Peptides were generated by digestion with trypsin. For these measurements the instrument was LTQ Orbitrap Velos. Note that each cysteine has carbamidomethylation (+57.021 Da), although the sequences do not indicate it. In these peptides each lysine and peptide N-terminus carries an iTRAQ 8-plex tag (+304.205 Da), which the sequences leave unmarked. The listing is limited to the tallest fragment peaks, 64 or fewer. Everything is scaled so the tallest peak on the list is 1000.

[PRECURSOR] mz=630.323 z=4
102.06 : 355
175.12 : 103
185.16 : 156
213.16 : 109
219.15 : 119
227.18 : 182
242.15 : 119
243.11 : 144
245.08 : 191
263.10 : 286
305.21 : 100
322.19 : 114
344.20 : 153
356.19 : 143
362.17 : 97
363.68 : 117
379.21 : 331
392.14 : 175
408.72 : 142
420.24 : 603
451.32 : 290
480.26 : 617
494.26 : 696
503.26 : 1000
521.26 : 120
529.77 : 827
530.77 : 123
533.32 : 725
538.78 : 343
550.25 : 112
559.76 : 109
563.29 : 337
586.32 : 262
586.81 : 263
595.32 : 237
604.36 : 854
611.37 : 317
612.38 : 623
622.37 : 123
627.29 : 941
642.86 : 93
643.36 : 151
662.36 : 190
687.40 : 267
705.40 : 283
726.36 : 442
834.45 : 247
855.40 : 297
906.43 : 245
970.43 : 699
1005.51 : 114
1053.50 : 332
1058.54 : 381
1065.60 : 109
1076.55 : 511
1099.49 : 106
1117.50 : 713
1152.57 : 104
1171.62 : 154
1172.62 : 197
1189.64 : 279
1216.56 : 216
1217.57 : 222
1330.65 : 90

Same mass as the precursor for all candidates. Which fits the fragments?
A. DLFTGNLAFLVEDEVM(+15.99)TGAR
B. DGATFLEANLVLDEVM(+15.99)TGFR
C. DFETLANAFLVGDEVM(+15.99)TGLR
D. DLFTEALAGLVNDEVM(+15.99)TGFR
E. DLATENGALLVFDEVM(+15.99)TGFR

E, which is DLATENGALLVFDEVM(+15.99)TGFR. Matched fragment ions of the b and y series: 4 for A, 10 for B, 2 for C, 11 for D and 19 for E.

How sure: near certain
Fragment assignments: 102.06 = imm(E) | 175.12 = y1 | 185.16 = int. LV-CO | 213.16 = int. LV | 227.18 = int. LL | 242.15 = int. GAL | 243.11 = int. NGA | 245.08 = int. DE | 263.10 = int. FD | 305.21 = whole tag | 322.19 = y2 | 356.19 = int. NGAL | 362.17 = int. VFD | 363.68 = y6(2+) | 379.21 = y3 | 392.14 = int. FDE | 420.24 = b1 | 480.26 = y4 | 533.32 = b2 | 550.25 = y9-H2O(2+) | 563.29 = y5-CH4SO | 604.36 = b3 | 627.29 = y5 | 662.36 = y6-CH4SO | 687.40 = b4-H2O | 705.40 = b4 | 726.36 = y6 | 834.45 = b5 | 855.40 = y7 | 906.43 = y8-CH4SO | 970.43 = y8 | 1005.51 = b7 | 1053.50 = y9-CH4SO | 1058.54 = b8-H2O | 1076.55 = b8 | 1099.49 = y9-H2O | 1117.50 = y9 | 1152.57 = y10-CH4SO | 1171.62 = b9-H2O | 1172.62 = b9-NH3 | 1189.64 = b9 | 1216.56 = y10 | 1217.57 = y10 13C